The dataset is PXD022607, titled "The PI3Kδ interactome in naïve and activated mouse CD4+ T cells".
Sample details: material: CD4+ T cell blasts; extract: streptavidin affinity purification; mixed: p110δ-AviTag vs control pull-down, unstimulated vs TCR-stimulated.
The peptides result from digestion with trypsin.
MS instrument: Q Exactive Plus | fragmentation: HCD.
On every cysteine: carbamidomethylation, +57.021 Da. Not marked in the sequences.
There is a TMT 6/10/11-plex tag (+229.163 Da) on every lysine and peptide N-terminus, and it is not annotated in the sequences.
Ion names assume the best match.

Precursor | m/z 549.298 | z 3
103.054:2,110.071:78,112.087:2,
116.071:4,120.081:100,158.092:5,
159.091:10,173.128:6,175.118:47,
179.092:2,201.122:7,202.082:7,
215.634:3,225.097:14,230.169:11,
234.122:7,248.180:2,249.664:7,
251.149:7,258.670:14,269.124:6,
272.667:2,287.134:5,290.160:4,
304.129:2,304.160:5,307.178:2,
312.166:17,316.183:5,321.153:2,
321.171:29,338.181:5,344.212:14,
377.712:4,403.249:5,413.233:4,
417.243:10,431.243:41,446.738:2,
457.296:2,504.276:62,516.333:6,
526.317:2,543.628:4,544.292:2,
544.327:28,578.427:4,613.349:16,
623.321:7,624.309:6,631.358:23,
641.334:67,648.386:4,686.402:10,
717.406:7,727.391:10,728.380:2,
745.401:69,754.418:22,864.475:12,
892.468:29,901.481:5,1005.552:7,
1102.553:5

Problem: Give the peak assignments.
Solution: 175.118 is y1 +R; 304.160 is y2 +E; 417.243 is y3 +L; 504.276 is y4 +S; 641.334 is y5 +H; 321.171 is y5++; 754.418 is y6 +L; 377.712 is y6++; 901.481 is y7 +F; 1102.553 is y9 +SN; 344.212 is b1 +N; 431.243 is b2 +S; 544.327 is b3 +I; 631.358 is b4 +S; 745.401 is b5 +N; 892.468 is b6 +F; 1005.552 is b7 +L; 158.092 is y1-NH3; 287.134 is y2-NH3; 623.321 is y5-H2O; 624.309 is y5-NH3; 312.166 is y5-H2O++; 413.233 is b2-H2O; 526.317 is b3-H2O; 613.349 is b4-H2O; 727.391 is b5-H2O; 728.380 is b5-NH3; 403.249 is a2; 516.333 is a3; 717.406 is a5; 864.475 is a6; 543.628 is precursor-NH3+++; 173.128 is int(SI-CO); 201.122 is int(SI); 202.082 is int(SN); 225.097 is int(HS); 251.149 is int(LH); 338.181 is int(LHS); 110.071 is imm(H); 112.087 is imm(R-NH3); 120.081 is imm(F); 230.169 is intact tag

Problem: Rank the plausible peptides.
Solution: NSISNFLHSLER
Confidence: very strong, 99%